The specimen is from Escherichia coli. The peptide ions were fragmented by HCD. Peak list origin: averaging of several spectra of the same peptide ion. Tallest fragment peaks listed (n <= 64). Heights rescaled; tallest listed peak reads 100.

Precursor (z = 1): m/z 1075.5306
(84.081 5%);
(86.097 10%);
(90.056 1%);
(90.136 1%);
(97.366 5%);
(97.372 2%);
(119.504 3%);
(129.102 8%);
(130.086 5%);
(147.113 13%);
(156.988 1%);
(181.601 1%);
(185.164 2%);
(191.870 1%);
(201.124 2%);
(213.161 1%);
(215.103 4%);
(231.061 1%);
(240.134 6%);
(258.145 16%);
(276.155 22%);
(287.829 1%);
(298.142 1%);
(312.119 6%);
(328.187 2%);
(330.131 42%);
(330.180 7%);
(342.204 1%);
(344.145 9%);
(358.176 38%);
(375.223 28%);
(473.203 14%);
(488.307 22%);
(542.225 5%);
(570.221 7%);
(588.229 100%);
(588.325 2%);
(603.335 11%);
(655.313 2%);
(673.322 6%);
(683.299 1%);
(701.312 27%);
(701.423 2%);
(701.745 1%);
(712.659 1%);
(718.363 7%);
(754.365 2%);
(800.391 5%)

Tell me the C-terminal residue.
Lysine, written K.

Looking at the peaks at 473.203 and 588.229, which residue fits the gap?
gap=115.026; residue=aspartate (D); residue mass=115.027

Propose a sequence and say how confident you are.
Q(pyro)FVDDLVEK (99%)

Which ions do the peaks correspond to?
147.113 → y1
276.155 → y2
375.223 → y3
488.307 → y4
603.335 → y5
718.363 → y6
358.176 → b3
473.203 → b4
588.229 → b5
701.312 → b6
129.102 → y1-H2O
258.145 → y2-H2O
570.221 → b5-H2O
683.299 → b6-H2O
330.180 → a3
673.322 → a6
185.164 → int LV-CO
213.161 → int LV
215.103 → int VD
231.061 → int DD
328.187 → int DLV
330.131 → int VDD
342.204 → int LVE
344.145 → int DDL
84.081 → imm. K-NH3
86.097 → imm. L/I

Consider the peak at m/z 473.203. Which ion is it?
The peak at m/z 473.203 is assigned to b4, which represents the first 4 residues (QFVD), charge 1+.

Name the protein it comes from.
L-serine dehydratase 1 (sdaA, P16095), residues 28 to 36.

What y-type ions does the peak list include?
y1, y2, y3, y4, y5 and y6.